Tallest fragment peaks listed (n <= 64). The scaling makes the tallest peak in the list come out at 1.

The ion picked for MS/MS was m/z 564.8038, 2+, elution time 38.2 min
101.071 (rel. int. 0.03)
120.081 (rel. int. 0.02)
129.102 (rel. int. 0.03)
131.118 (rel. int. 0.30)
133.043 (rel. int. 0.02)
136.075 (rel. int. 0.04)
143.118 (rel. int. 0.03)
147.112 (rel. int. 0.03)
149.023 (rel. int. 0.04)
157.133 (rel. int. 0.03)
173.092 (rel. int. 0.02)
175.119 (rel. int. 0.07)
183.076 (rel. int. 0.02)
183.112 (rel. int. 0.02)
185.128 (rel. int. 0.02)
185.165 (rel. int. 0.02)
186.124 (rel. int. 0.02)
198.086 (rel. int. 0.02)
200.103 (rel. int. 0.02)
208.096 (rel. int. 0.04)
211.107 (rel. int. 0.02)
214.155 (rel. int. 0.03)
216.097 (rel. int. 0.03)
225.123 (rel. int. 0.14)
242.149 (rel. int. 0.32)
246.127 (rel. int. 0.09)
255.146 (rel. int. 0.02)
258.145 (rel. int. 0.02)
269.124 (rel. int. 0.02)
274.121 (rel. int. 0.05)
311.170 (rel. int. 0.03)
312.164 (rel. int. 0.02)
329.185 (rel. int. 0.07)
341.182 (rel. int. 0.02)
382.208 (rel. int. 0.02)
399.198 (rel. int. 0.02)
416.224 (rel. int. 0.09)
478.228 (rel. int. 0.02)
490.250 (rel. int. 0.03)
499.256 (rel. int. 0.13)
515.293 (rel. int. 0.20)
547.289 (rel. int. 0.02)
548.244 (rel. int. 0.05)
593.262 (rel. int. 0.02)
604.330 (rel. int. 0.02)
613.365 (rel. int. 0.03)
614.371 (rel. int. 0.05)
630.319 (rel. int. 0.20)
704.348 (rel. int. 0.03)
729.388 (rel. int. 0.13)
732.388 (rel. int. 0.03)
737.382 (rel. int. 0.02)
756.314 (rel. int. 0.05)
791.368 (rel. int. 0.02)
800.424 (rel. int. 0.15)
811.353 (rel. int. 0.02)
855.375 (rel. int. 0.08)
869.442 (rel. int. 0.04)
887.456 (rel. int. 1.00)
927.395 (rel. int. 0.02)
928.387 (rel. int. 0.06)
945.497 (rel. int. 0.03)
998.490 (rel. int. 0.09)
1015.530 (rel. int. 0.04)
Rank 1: IQSAVDVSGPR (prob. 99%)
Calculated monoisotopic mass: 1127.5935 Da | Explained intensity: 62% | Backbone bonds with an ion: 7 of 10
What each peak is:
ion	m/z
y9+	887.456
b2+	242.149
y5+	515.293
y6+	630.319
b2-NH3+	225.123
y7+	729.388
y10-H2O++	499.256
y10-NH3+	998.490
y4+	416.224
b3+	329.185
y1+	175.119
y9-H2O+	869.442
imm Q	101.071
b3-H2O+	311.170
internal QS	216.097
a2+	214.155
b4-H2O+	382.208
internal SAV	258.145
internal VSGP	341.182
y4-NH3+	399.198
y3-NH3+	312.164
y2-NH3+	255.146
internal QS-H2O	198.086

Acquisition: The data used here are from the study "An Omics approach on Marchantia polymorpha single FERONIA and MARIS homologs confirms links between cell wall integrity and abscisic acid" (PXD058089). Sample origin: Marchantia polymorpha. The study compares Marchantia polymorpha knock-down mutants of the FERONIA homolog (Mpfer-1) and the MARIS homolog (Mpmri-1) with wild-type Tak-1 and Tak-2 by transcriptomics and proteomics. It asks how these cell wall integrity components regulate defense and abscisic acid responses. The protease used was trypsin. Acquired on Q Exactive Plus with HCD.